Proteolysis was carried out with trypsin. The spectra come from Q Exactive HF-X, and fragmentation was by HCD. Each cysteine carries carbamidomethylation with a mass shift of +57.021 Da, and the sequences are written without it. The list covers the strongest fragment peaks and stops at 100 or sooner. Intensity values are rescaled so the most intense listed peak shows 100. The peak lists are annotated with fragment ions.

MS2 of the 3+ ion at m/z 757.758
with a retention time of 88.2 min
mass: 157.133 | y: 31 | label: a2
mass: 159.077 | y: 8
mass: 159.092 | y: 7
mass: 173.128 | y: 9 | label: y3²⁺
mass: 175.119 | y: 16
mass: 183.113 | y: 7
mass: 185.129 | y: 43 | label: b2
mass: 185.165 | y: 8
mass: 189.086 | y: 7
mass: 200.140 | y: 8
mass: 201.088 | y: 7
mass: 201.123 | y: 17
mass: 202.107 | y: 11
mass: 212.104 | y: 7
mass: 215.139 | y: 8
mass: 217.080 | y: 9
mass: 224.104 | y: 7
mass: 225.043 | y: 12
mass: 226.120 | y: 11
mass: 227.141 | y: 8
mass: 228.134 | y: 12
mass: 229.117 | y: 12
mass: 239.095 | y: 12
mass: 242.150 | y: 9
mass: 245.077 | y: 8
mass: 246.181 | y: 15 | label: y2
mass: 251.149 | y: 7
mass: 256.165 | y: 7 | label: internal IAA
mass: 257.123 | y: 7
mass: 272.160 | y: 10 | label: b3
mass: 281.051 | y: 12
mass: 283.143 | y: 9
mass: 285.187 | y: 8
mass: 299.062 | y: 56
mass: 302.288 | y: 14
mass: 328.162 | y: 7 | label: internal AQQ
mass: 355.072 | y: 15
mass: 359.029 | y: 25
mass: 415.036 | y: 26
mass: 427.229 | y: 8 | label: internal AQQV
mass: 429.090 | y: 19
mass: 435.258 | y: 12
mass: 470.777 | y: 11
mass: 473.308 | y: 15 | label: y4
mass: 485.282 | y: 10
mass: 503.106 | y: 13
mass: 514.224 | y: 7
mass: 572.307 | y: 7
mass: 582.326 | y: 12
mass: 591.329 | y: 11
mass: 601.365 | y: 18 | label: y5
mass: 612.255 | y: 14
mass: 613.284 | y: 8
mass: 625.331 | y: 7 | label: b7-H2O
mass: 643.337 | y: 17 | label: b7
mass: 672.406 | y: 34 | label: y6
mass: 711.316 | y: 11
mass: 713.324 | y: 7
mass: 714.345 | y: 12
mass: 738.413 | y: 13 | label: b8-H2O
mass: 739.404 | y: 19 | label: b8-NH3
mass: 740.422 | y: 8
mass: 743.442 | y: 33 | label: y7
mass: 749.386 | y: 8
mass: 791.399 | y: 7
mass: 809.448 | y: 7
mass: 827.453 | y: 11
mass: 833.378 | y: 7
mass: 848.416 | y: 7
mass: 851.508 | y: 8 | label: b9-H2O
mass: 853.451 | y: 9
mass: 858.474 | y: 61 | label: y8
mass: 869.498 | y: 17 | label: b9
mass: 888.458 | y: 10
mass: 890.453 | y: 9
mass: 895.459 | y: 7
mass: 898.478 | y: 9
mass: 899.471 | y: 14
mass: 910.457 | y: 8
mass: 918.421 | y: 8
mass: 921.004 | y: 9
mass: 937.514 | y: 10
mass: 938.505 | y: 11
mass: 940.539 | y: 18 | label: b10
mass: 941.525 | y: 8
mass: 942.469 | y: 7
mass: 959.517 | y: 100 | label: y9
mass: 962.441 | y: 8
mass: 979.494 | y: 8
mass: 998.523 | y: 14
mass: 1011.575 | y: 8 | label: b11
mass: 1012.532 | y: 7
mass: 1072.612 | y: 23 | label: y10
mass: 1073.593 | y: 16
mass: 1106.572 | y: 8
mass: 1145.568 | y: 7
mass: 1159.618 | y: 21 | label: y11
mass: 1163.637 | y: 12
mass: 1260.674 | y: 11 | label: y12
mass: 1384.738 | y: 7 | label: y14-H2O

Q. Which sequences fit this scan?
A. LASSGLNIIAATSLTDAAQQVVK
Assignment confidence: firm, 99%

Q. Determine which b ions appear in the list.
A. b2, b3, b7, b9, b10 and b11.